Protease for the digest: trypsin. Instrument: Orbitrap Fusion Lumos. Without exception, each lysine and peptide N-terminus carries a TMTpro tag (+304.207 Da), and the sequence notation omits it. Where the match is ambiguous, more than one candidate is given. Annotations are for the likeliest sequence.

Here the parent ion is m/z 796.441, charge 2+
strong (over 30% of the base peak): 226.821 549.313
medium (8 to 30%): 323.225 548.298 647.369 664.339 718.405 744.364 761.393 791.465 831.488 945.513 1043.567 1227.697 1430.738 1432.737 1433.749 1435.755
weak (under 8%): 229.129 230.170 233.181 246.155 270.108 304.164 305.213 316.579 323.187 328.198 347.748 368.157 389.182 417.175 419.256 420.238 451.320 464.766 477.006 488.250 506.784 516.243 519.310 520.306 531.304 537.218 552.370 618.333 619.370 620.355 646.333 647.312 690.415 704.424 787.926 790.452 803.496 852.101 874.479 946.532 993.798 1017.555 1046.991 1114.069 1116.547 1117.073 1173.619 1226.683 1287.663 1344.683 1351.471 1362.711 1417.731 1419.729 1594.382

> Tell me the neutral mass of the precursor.
1590.867 Da = 2 × (m/z − 1.00728).

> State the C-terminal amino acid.
R, arginine.

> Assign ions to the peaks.
246.155: y2, 549.313: y5, 664.339: y6, 761.393: y7, 874.479: y8, 945.513: y9, 1173.619: y11, 419.256: b1, 548.298: b2, 647.369: b3, 718.405: b4, 831.488: b5, 1043.567: b7, 229.129: y2-NH3, 328.198: y3-NH3, 647.312: y6-NH3, 744.364: y7-NH3, 520.306: a2, 619.370: a3, 803.496: a5, 787.926: precursor-NH3^2, 270.108: PN(deam)G internal, 304.164: GFV internal, 417.175: PN(deam)GF internal, 516.243: PN(deam)GFV internal, 305.213: cleaved tag

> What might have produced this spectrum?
{"NEVALPN(deam)GFVAR": "99%"}

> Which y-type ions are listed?
y2, y5, y6, y7, y8, y9 and y11.

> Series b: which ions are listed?
b1, b2, b3, b4, b5 and b7.

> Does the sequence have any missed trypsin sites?
Zero missed sites.

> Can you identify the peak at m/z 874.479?
Ion y8 is the peak at m/z 874.479: the last 8 residues (LPNGFVAR), charge 1+.